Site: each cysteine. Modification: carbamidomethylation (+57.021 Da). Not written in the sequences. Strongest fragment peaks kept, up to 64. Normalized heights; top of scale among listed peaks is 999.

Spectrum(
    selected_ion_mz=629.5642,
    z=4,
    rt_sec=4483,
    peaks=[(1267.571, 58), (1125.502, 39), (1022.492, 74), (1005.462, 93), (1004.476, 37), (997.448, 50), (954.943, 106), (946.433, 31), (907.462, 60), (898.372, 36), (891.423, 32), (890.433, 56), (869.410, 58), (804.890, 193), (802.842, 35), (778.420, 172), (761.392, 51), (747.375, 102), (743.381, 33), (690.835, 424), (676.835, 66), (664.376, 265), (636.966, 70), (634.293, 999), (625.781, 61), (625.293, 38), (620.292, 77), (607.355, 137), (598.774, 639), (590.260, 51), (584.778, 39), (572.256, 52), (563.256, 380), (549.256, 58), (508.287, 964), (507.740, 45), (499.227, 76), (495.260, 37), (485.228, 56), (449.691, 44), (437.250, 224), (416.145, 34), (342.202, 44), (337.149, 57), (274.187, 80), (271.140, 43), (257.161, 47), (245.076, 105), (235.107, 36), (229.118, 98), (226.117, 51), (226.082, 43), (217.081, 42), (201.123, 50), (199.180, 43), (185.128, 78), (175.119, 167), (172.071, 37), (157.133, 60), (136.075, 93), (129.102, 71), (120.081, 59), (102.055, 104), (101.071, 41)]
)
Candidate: YDHRPDNVQAALLDENGVAYVR (confidence 0.99)
Chemical formula: C109H167N33O36
Theoretical neutral mass: 2514.2251 Da
Precursor error: +1.0 ppm
Share of listed intensity explained: 89%
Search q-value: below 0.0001
Residues whose order the peaks leave open: Y1-R4, P5-N7
Annotated peaks: 175.119 y1, 274.187 y2, 437.250 y3, 508.287 y4, 607.355 y5, 664.376 y6, 778.420 y7, 907.462 y8, 1022.492 y9, 572.256 b4, 898.372 b7, 449.691 b7^2, 997.448 b8, 499.227 b8^2, 1125.502 b9, 563.256 b9^2, 598.774 b10^2, 1267.571 b11, 634.293 b11^2, 690.835 b12^2, 747.375 b13^2, 804.890 b14^2, 869.410 b15^2, 954.943 b17^2, 636.966 b17^3, 1004.476 b18^2, 257.161 y2-NH3, 761.392 y7-NH3, 890.433 y8-NH3, 1005.462 y9-NH3, 590.260 b10-NH3^2, 625.293 b11-H2O^2, 625.781 b11-NH3^2, 946.433 b17-NH3^2, 157.133 int. AL-CO, 172.071 int. NG, 185.128 int. AL, 201.123 int. LD-CO, 217.081 int. DE-CO, 229.118 int. LD, 235.107 int. AY, 245.076 int. DE, 271.140 int. QAA, 342.202 int. LLD, 101.071 imm(Q), 102.055 imm(E), 136.075 imm(Y)

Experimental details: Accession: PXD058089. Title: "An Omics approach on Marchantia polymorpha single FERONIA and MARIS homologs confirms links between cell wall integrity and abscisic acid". The material is from Marchantia polymorpha. Sample conditions: run type: fraction series; material: thallus with rhizoids; pooled conditions: Tak-1, Tak-2, Mpfer-1, Mpmri-1; extract: strong cation exchange fractionation; fraction: SCX fraction 8. The protein sample was treated with trypsin for digestion. Acquisition details: instrument Q Exactive Plus, fragmentation HCD.